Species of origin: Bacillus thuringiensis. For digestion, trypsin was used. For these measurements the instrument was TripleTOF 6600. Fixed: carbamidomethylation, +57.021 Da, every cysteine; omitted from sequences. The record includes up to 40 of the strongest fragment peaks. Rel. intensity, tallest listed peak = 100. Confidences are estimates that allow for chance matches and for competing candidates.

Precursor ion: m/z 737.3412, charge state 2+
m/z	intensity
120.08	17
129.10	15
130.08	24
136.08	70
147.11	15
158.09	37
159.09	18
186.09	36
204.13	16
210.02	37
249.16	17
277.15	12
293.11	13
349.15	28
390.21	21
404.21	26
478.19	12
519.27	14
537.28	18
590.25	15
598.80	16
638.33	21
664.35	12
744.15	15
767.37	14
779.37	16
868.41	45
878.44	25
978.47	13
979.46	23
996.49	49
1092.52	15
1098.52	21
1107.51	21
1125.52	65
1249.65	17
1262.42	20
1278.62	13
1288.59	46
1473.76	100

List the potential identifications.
{"NAYEQTETFWGK": 0.90}

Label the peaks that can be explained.
120.08: F immonium, 129.10: y1-18, 136.08: Y immonium, 147.11: y1, 158.09: a2, 159.09: W immonium, 186.09: b2, 204.13: y2, 293.11: internal-YE, 349.15: b3, 478.19: b4, 519.27: y4-18, 537.28: y4, 638.33: y5, 767.37: y6, 868.41: y7, 978.47: y8-18, 979.46: y8-17, 996.49: y8, 1107.51: y9-18, 1125.52: y9, 1288.59: y10

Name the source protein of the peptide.
PhaR (phaR, Q52JK1), residues 30 to 41 (shared; other genes: 2).

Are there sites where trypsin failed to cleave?
None.

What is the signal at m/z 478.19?
At m/z 478.19: b4, corresponding to the first 4 residues (NAYE), charge 1+.

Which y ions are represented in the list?
y1, y2, y4, y5, y6, y7, y8, y9 and y10.